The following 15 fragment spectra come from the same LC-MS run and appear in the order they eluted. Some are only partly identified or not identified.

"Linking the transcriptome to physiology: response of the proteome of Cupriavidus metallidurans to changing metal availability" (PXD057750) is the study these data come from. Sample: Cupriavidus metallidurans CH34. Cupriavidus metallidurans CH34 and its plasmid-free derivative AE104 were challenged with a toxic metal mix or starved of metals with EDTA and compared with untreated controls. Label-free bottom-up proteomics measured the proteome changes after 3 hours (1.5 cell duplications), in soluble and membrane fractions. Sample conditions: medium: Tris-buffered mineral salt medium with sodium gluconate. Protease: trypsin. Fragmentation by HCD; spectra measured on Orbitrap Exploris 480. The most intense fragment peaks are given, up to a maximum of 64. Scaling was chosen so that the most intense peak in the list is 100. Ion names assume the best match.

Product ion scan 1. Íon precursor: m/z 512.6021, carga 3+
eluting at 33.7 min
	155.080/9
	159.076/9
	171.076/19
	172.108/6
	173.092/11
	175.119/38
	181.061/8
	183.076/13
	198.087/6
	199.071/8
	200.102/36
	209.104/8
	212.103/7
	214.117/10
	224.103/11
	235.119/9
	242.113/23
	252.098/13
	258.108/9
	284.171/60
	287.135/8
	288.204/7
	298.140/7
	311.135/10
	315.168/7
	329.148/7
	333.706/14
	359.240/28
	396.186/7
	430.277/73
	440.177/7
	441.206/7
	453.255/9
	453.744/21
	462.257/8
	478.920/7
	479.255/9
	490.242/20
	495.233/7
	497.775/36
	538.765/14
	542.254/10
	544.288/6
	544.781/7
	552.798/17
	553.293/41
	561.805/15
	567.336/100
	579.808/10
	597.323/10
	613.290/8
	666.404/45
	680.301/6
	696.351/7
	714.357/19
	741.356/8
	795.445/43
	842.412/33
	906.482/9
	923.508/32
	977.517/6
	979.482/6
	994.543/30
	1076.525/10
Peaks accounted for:
m/z 175.119: y1
m/z 288.204: y2
m/z 359.240: y3
m/z 430.277: y4
m/z 567.336: y5
m/z 284.171: y5++
m/z 666.404: y6
m/z 333.706: y6++
m/z 795.445: y7
m/z 923.508: y8
m/z 462.257: y8++
m/z 994.543: y9
m/z 497.775: y9++
m/z 561.805: y10++
m/z 597.323: y11++
m/z 478.920: y14+++
m/z 173.092: b2
m/z 542.254: b6
m/z 613.290: b7
m/z 741.356: b8
m/z 906.482: y8-NH3
m/z 453.255: y8-H2O++
m/z 453.744: y8-NH3++
m/z 977.517: y9-NH3
m/z 552.798: y10-H2O++
m/z 553.293: y10-NH3++
m/z 155.080: b2-H2O
m/z 396.186: b5-H2O
m/z 159.076: int(SA)
m/z 171.076: int(T[Dehydrated]S)
m/z 172.108: int(AQ-CO)
m/z 200.102: int(AQ)
m/z 209.104: int(HA)
m/z 224.103: int(AT[Dehydrated]S-H2O)
m/z 242.113: int(AT[Dehydrated]S)
m/z 258.108: int(QE)
m/z 287.135: int(SAQ)
m/z 311.135: int(AQE-H2O)
m/z 329.148: int(AQE)
m/z 479.255: y14+++ iso1
Call: TAT[Dehydrated]SAQAQEVHAALR
Conf.: weak, 45%
Not ruled out: TATS[Dehydrated]AQAQEVHAALR [very weak, 25%]; T[Dehydrated]ATSAQAQEVHAALR [very weak, 15%]

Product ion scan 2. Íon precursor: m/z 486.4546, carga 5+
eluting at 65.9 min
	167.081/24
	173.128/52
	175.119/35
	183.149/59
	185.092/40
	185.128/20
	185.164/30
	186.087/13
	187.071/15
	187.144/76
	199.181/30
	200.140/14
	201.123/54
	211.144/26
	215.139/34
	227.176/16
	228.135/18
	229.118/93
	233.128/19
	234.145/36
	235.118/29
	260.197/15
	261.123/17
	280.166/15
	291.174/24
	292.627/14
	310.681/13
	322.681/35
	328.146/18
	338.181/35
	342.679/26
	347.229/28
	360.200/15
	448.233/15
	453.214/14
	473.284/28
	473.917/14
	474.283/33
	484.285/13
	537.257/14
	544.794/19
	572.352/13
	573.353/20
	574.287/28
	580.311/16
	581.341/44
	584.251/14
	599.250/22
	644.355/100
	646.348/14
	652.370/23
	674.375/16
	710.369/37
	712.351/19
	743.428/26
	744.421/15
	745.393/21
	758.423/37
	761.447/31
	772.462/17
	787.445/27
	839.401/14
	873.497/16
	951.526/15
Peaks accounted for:
m/z 234.145: y2
m/z 347.229: y3
m/z 484.285: y4
m/z 581.341: y5
m/z 291.174: y5++
m/z 652.370: y6
m/z 951.526: y9
m/z 544.794: y10++
m/z 580.311: y11++
m/z 710.369: y13++
m/z 473.917: y13+++
m/z 599.250: b4
m/z 712.351: b5
m/z 745.393: b6-CH4SO
Call: M[Oxidation]EHK[Carbamidomethyl]LPSLPYAHDALAPHISK
Conf.: weak, 45%
Not ruled out: M[Oxidation]EH[Carbamidomethyl]KLPSLPYAHDALAPHISK [very weak, 15%]; [Carbamidomethyl]-M[Oxidation]EHKLPSLPYAHDALAPHISK [very weak, 10%]; something else [very weak, 30%]

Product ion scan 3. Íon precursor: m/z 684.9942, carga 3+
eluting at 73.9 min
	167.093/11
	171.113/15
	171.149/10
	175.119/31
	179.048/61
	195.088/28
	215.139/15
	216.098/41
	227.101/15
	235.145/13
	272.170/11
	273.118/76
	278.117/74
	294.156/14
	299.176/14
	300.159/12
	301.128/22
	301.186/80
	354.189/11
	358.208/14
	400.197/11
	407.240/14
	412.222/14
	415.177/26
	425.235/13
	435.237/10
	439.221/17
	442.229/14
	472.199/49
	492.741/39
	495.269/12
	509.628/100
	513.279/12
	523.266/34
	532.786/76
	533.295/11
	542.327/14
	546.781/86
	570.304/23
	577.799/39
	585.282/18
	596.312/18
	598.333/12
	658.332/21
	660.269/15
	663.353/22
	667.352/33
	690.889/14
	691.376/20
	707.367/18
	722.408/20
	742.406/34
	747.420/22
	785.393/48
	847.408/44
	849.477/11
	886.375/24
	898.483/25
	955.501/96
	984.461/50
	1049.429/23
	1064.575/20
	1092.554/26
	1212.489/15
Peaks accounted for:
m/z 301.186: y3
m/z 542.327: y5
m/z 742.406: y7
m/z 660.269: b7
m/z 886.375: b9
m/z 1049.429: b10
m/z 1212.489: b11
m/z 412.222: y4-NH3
Call: MGN[Deamidated]GKGNPEYYVAEIQPGK
Conf.: moderate, 65%
Not ruled out: MGNGKGN[Deamidated]PEYYVAEIQPGK [very weak, 20%]; something else [very weak, 15%]

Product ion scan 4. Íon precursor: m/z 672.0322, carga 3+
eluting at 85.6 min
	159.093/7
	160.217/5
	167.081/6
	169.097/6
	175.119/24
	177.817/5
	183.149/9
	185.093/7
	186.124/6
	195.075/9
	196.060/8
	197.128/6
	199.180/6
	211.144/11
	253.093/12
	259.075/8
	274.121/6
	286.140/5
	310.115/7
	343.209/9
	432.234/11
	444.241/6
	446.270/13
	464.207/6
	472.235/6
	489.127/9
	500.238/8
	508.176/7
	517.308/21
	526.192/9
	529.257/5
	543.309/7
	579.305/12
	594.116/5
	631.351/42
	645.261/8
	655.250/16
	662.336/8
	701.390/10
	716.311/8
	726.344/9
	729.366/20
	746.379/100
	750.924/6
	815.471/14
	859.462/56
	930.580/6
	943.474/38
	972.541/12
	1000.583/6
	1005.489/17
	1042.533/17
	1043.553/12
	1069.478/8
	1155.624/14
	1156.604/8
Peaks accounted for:
m/z 175.119: y1
m/z 446.270: y4
m/z 517.308: y5
m/z 631.351: y6
m/z 746.379: y7
m/z 859.462: y8
m/z 972.541: y9
m/z 444.241: b4
m/z 543.309: b5
m/z 729.366: b7
m/z 943.474: b9
m/z 472.235: b9++
m/z 1042.533: b10
m/z 1155.624: b11
m/z 186.124: y3-H2O++
m/z 211.144: b2-NH3
m/z 286.140: int(EVG)
Call: VKSEVGEVDVLIN[Deamidated]NAGITR
Conf.: very strong, 98%
Not ruled out: nothing close
Modifications: deamidation on N13
Precursor mass error: +0.3 ppm
Cleavages seen: 11 of 18

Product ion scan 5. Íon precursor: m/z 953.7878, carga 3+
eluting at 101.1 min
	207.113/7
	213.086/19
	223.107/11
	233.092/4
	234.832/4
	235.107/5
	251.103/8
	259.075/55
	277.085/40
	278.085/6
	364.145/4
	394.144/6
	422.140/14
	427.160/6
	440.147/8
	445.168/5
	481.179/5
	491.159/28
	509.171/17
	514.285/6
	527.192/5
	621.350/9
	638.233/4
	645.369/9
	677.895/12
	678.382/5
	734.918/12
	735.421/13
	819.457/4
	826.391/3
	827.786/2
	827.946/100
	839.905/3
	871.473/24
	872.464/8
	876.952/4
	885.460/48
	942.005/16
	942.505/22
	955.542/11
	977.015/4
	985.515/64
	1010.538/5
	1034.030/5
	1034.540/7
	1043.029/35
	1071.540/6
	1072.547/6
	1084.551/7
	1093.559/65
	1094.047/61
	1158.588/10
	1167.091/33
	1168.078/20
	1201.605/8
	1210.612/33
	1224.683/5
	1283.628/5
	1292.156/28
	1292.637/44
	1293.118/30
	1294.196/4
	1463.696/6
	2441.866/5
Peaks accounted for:
m/z 645.369: y7
m/z 871.473: y9
m/z 514.285: y10++
m/z 621.350: y12++
m/z 677.895: y13++
m/z 734.918: y14++
m/z 827.946: y16++
m/z 885.460: y17++
m/z 942.005: y18++
m/z 985.515: y19++
m/z 1043.029: y20++
m/z 1093.559: y21++
m/z 1167.091: y22++
m/z 1210.612: y23++
m/z 1292.156: y24++
m/z 277.085: b2
m/z 440.147: b3
m/z 1010.538: y10-NH3
m/z 1224.683: y12-NH3
m/z 876.952: y17-NH3++
m/z 977.015: y19-NH3++
m/z 1034.030: y20-H2O++
m/z 1084.551: y21-H2O++
m/z 1158.588: y22-NH3++
m/z 1201.605: y23-H2O++
m/z 1283.628: y24-NH3++
m/z 213.086: b2-CH4SO
m/z 259.075: b2-H2O
m/z 422.140: b3-H2O
m/z 509.171: b4-H2O
m/z 207.113: int(SF-CO)
m/z 223.107: int(YS-CO)
m/z 233.092: int(YS-H2O)
m/z 235.107: int(SF)
m/z 251.103: int(YS)
m/z 735.421: y14++ iso1
m/z 942.505: y18++ iso1
m/z 1034.540: y20-H2O++ iso1
Call: EM[Oxidation]YSFTDSLN[Deamidated]GENLTLRPEGTAAAVR
Conf.: very strong, 99%
Not ruled out: nothing close
Modifications: oxidation on M2 and deamidation on N10
Precursor mass error: +0.8 ppm
Cleavages seen: 15 of 25

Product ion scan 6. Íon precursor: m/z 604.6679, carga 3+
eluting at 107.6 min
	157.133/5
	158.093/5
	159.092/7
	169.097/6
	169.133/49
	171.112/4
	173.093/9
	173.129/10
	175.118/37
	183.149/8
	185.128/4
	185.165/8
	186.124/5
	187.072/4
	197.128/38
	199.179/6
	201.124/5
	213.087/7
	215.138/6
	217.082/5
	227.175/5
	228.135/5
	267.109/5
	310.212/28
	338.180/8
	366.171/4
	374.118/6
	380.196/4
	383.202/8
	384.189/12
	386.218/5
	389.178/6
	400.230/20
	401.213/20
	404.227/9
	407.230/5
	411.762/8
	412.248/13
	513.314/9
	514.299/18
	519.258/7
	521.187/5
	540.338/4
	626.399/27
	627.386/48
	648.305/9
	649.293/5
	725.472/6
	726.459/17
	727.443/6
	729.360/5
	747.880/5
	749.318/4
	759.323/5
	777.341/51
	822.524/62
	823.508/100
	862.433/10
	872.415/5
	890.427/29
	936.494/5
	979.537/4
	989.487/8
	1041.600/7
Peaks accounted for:
m/z 175.118: y1
m/z 401.213: y3
m/z 514.299: y4
m/z 627.386: y5
m/z 726.459: y6
m/z 823.508: y7
m/z 412.248: y7++
m/z 404.227: b4
m/z 519.258: b5
m/z 648.305: b6
m/z 777.341: b7
m/z 389.178: b7++
m/z 890.427: b8
m/z 989.487: b9
m/z 158.093: y1-NH3
m/z 383.202: y3-H2O
m/z 384.189: y3-NH3
m/z 386.218: b4-H2O
m/z 759.323: b7-H2O
m/z 872.415: b8-H2O
m/z 862.433: a8
m/z 169.133: int(VP-CO)
m/z 186.124: int(GK)
m/z 197.128: int(VP)
m/z 199.179: int(LI-CO)
m/z 227.175: int(LI)
m/z 310.212: int(IVP)
m/z 374.118: int(DEE)
m/z 521.187: int(FDEE)
Call: AGKFDEEIVPVLIPQ[Deamidated]R
Conf.: very strong, 98%
Not ruled out: nothing close
Modifications: deamidation on Q15
Precursor mass error: -0.6 ppm
Cleavages seen: 11 of 15

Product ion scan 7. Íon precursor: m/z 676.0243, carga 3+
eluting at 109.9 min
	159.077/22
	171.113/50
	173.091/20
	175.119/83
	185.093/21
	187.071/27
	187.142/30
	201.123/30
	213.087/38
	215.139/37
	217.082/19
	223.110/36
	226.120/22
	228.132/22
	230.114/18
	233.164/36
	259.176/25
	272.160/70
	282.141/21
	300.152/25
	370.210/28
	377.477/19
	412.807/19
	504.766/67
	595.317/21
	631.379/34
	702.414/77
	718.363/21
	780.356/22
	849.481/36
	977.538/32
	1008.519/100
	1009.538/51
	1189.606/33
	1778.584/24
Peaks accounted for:
m/z 175.119: y1
m/z 631.379: y5
m/z 702.414: y6
m/z 849.481: y7
m/z 977.538: y8
m/z 1189.606: y10
m/z 595.317: y10++
m/z 171.113: b2
m/z 370.210: b4
Call: IGAQPAPTTPDQFATLIQ[Deamidated]R
Conf.: strong, 85%
Not ruled out: something else [very weak, 15%]
Modifications: deamidation on Q18
Precursor mass error: -1.0 ppm
Cleavages seen: 8 of 18

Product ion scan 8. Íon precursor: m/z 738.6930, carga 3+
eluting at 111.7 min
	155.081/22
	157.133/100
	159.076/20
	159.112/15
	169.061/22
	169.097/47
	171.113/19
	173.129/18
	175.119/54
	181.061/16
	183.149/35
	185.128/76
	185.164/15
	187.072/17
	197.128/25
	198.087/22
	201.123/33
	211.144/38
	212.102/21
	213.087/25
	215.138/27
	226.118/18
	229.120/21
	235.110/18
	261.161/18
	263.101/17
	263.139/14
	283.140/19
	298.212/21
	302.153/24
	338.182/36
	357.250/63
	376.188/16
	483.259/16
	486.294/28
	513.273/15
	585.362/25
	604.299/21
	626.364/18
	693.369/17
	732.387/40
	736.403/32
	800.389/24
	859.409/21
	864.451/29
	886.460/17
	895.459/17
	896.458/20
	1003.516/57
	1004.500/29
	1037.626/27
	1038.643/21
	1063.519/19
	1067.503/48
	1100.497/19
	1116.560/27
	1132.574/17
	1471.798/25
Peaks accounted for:
m/z 357.250: y3
m/z 486.294: y4
m/z 585.362: y5
m/z 895.459: y7
m/z 1067.503: y9
m/z 185.128: b2
m/z 298.212: b3
m/z 732.387: b7
m/z 1063.519: y20-NH3++
m/z 157.133: a2
m/z 376.188: int(IFD)
Call: AIIFDATGN[Deamidated]GSVGDYM[Oxidation]VEPLK
Conf.: strong, 90%
Not ruled out: nothing close
Modifications: deamidation on N9 and oxidation on M16
Precursor mass error: +0.4 ppm
Cleavages seen: 8 of 20

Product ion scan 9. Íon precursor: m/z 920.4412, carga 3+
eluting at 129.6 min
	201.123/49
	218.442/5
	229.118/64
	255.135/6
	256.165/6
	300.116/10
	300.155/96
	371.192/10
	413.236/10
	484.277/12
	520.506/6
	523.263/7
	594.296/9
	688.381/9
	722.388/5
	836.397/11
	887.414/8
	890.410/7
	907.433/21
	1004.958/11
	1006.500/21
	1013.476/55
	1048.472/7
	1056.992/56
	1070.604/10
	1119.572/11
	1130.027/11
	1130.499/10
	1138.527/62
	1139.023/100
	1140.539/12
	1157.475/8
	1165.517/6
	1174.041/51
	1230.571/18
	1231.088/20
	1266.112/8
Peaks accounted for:
m/z 523.263: y4
m/z 594.296: y5
m/z 836.397: y7
m/z 907.433: y8
m/z 1006.500: y9
m/z 1119.572: y10
m/z 1013.476: y19++
m/z 1056.992: y20++
m/z 1138.527: y21++
m/z 1174.041: y22++
m/z 1230.571: y23++
m/z 1266.112: y24++
m/z 229.118: b2
m/z 300.155: b3
m/z 413.236: b4
m/z 484.277: b5
m/z 890.410: y8-NH3
m/z 1004.958: y19-NH3++
m/z 1048.472: y20-NH3++
m/z 1130.027: y21-NH3++
m/z 1165.517: y22-NH3++
m/z 201.123: a2
m/z 256.165: int(ALA)
m/z 1139.023: y21++ iso1
Call: DLALAYSPGVAAAC[Carbamidomethyl]EEIVANQANSFR and a sodium ion in place of a proton (+21.982 Da), position not fixed by the fragments
Conf.: weak, 40%
Not ruled out: something else [weak, 60%]

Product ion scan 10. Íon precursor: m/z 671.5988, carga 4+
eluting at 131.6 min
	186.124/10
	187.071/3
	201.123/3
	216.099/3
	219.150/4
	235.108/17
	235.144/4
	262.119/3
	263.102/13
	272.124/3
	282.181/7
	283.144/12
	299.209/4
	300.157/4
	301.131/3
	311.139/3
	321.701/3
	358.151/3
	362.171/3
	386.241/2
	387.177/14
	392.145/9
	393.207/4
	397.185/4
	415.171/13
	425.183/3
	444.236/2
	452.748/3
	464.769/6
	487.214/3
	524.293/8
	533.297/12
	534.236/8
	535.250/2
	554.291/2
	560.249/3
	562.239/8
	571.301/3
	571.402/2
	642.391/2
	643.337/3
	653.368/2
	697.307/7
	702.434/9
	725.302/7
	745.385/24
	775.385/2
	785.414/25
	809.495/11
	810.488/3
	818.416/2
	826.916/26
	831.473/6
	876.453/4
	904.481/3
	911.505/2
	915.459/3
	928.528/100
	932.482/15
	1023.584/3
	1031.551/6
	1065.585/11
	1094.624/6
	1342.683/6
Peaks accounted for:
m/z 702.434: y6
m/z 831.473: y7
m/z 928.528: y8
m/z 464.769: y8++
m/z 1065.585: y9
m/z 533.297: y9++
m/z 643.337: y11++
m/z 1342.683: y12
m/z 745.385: y13++
m/z 826.916: y14++
m/z 876.453: y15++
m/z 299.209: b2
m/z 386.241: b3
m/z 785.414: b7
m/z 393.207: b7++
m/z 932.482: b8
m/z 1031.551: b9
m/z 911.505: y8-NH3
m/z 524.293: y9-H2O++
m/z 282.181: b2-NH3
m/z 554.291: b5-NH3
m/z 653.368: b6-NH3
m/z 915.459: b8-NH3
m/z 216.099: int(SQ)
m/z 235.108: int(DF-CO)
m/z 262.119: int(FGG)
m/z 263.102: int(DF)
m/z 272.124: int(GVD)
m/z 283.144: int(YF-CO)
m/z 301.131: int(YH)
m/z 311.139: int(YF)
m/z 358.151: int(GYH)
m/z 362.171: int(VDF)
m/z 415.171: int(GGYH)
m/z 425.183: int(YFGG)
Call: LK[Carbamidomethyl]SQGVDFVYFGGYHPEMGLLLR
Conf.: weak, 60%
Not ruled out: [Carbamidomethyl]-LKSQGVDFVYFGGYHPEMGLLLR [very weak, 15%]; something else [very weak, 25%]

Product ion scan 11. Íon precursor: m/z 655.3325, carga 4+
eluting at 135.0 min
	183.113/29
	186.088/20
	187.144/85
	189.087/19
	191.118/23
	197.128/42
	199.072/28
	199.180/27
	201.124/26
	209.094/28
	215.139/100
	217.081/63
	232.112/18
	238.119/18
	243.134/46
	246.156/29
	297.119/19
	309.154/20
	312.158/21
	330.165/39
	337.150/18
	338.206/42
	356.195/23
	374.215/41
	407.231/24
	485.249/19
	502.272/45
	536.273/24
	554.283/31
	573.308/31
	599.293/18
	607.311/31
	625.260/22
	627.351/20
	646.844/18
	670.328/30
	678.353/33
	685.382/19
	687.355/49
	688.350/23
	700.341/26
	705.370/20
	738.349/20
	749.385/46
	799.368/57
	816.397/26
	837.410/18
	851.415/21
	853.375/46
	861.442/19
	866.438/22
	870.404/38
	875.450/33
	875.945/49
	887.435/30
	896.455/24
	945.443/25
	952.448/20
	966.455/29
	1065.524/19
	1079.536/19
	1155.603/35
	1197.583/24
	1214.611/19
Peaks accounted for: no assignments
Call: no reliable match

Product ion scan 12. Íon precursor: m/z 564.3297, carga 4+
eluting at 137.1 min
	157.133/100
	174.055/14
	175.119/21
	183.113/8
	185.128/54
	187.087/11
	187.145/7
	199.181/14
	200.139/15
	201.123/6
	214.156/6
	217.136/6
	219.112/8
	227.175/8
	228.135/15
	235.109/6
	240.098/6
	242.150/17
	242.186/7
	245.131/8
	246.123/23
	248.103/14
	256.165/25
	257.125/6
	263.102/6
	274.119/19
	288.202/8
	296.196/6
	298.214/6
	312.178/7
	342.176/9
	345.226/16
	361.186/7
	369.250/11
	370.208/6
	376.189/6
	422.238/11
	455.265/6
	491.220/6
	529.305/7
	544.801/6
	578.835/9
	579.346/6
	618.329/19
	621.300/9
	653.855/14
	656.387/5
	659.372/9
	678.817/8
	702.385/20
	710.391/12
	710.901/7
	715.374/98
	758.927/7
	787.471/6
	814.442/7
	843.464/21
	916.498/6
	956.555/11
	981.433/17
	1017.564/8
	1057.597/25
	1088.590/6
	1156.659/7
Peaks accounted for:
m/z 175.119: y1
m/z 345.226: y3
m/z 618.329: y6
m/z 715.374: y7
m/z 843.464: y8
m/z 422.238: y8++
m/z 956.555: y9
m/z 1057.597: y10
m/z 529.305: y10++
m/z 1156.659: y11
m/z 578.835: y11++
m/z 702.385: y13++
m/z 758.927: y14++
m/z 185.128: b2
m/z 256.165: b3
m/z 369.250: b4
m/z 814.442: y15-NH3++
m/z 157.133: a2
m/z 183.113: int(VT-H2O)
m/z 199.181: int(IL-CO)
m/z 201.123: int(VT)
m/z 214.156: int(LQ-CO)
m/z 227.175: int(IL)
m/z 242.150: int(LQ)
m/z 242.186: int(LK)
m/z 248.103: int(GW[Trp->Kynurenin])
m/z 257.125: int(QQ)
m/z 298.214: int(IAI)
m/z 361.186: int(IGW[Trp->Kynurenin])
m/z 370.208: int(LQQ)
Call: AIAILQQIGW[Trp->Kynurenin]VTLKPGTDAVR
Conf.: strong, 85%
Not ruled out: something else [very weak, 15%]
Modifications: oxidation to kynurenine on W10
Precursor mass error: +2.3 ppm
Cleavages seen: 13 of 20

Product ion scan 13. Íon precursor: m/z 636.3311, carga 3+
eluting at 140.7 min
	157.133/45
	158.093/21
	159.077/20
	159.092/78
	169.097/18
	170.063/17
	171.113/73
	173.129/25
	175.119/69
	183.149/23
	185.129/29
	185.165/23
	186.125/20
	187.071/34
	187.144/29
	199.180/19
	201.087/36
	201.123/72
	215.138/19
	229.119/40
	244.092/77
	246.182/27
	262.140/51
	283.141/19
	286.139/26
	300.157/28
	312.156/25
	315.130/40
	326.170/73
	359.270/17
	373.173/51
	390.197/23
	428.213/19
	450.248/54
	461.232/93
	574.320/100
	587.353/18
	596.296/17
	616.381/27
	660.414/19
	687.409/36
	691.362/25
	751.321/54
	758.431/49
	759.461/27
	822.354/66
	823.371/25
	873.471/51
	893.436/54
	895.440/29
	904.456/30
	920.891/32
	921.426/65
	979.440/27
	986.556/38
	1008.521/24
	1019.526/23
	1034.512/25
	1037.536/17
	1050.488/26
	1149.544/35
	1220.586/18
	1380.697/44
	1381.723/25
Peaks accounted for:
m/z 262.140: y2
m/z 390.197: y3
m/z 461.232: y4
m/z 574.320: y5
m/z 687.409: y6
m/z 758.431: y7
m/z 873.471: y8
m/z 986.556: y9
m/z 1380.697: y13
m/z 904.456: y17++
m/z 171.113: b2
m/z 286.139: b3
m/z 751.321: b7
m/z 822.354: b8
m/z 921.426: b9
m/z 1034.512: b10
m/z 1149.544: b11
m/z 1220.586: b12
m/z 373.173: y3-NH3
m/z 895.440: y17-H2O++
m/z 596.296: b6-H2O
m/z 893.436: a9
m/z 157.133: int(AI-CO)
m/z 159.077: int(AD-CO)
m/z 173.129: int(IS-CO)
m/z 185.129: int(AI)
m/z 187.071: int(AD)
m/z 201.123: int(IS)
m/z 229.119: int(LD)
m/z 244.092: int(DQ)
m/z 300.157: int(LDA)
m/z 315.130: int(ADQ)
m/z 428.213: int(ADQI)
Call: VADQISDAVLDAILAQDK with a sodium ion in place of a proton (+21.982 Da) (unlocalised)
Conf.: strong, 90%
Not ruled out: nothing close

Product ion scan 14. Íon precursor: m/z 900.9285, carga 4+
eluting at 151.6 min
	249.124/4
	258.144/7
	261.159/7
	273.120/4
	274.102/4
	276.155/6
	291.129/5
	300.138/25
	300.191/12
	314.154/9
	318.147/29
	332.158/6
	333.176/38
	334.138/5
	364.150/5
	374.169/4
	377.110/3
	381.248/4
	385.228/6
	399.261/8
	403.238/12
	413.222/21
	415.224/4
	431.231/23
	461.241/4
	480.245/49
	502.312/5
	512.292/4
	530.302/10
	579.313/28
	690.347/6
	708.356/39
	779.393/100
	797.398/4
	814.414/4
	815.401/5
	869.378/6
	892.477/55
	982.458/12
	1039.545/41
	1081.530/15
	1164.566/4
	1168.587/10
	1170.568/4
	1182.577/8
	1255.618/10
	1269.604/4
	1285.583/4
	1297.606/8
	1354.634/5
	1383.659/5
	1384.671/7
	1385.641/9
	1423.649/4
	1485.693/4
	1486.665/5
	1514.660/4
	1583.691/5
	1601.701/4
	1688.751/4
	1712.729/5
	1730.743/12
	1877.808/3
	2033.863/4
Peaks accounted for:
m/z 276.155: y2
m/z 333.176: y3
m/z 480.245: y4
m/z 579.313: y5
m/z 708.356: y6
m/z 779.393: y7
m/z 892.477: y8
m/z 1039.545: y9
m/z 1168.587: y10
m/z 1255.618: y11
m/z 1688.751: y15
m/z 318.147: b3
m/z 431.231: b4
m/z 530.302: b5
m/z 258.144: y2-H2O
m/z 690.347: y6-H2O
m/z 300.138: b3-H2O
m/z 413.222: b4-H2O
m/z 512.292: b5-H2O
m/z 814.414: b8-H2O
m/z 815.401: b8-NH3
m/z 403.238: a4
m/z 249.124: int(FT)
m/z 261.159: int(FL)
m/z 274.102: int(TN[Deamidated]G)
m/z 300.191: int(SLV)
m/z 334.138: int(FGE)
m/z 364.150: int(SEF)
m/z 374.169: int(PEF)
m/z 377.110: int(C[Carbamidomethyl]SE)
m/z 461.241: int(EFLA)
Call: VMSLVNSTPEFTEQHLVTN[Deamidated]GC[Carbamidomethyl]SEFLAEVFGEK
Conf.: moderate, 80%
Not ruled out: something else [very weak, 20%]

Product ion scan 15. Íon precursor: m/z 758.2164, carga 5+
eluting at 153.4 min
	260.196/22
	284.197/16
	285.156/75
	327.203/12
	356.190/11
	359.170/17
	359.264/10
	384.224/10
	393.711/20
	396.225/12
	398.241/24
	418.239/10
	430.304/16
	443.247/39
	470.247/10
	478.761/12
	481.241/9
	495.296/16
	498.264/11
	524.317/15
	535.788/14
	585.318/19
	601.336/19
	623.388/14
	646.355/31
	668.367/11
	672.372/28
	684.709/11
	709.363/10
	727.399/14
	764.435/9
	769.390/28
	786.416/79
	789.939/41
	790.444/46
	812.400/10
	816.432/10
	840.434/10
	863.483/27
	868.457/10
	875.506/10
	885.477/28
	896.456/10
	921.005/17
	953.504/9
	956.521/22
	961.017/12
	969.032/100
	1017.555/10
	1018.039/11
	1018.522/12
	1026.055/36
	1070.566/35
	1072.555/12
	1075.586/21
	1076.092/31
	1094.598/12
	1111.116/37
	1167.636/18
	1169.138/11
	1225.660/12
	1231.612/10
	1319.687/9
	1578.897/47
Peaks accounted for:
m/z 260.196: y2
m/z 359.264: y3
m/z 430.304: y4
m/z 1578.897: y13
m/z 789.939: y13++
m/z 863.483: y14++
m/z 969.032: y16++
m/z 646.355: y16+++
m/z 1026.055: y17++
m/z 1075.586: y18++
m/z 1111.116: y19++
m/z 1167.636: y20++
m/z 601.336: b5
m/z 672.372: b6
m/z 786.416: b7
m/z 393.711: b7++
m/z 885.477: b8
m/z 443.247: b8++
m/z 956.521: b9
m/z 478.761: b9++
m/z 1070.566: b10
m/z 535.788: b10++
m/z 585.318: b11++
m/z 727.399: b14++
m/z 1017.555: y17-NH3++
m/z 470.247: b4-H2O
m/z 769.390: b7-NH3
m/z 868.457: b8-NH3
m/z 284.197: int(VIA)
m/z 285.156: int(ANV)
m/z 327.203: int(NVI)
m/z 359.170: int(PNF)
m/z 384.224: int(VANV)
m/z 396.225: int(PIAN)
m/z 398.241: int(IANV)
m/z 495.296: int(PIANV)
m/z 790.444: y13++ iso1
m/z 1076.092: y18++ iso1
Call: DFKPIANVANVANVIAVNPNFPAK[Carbamidomethyl]DYKEFLAVLK
Conf.: very weak, 35%
Not ruled out: DFKPIANVANVANVIAVNPNFPAKDYK[Carbamidomethyl]EFLAVLK [very weak, 35%]; something else [very weak, 30%]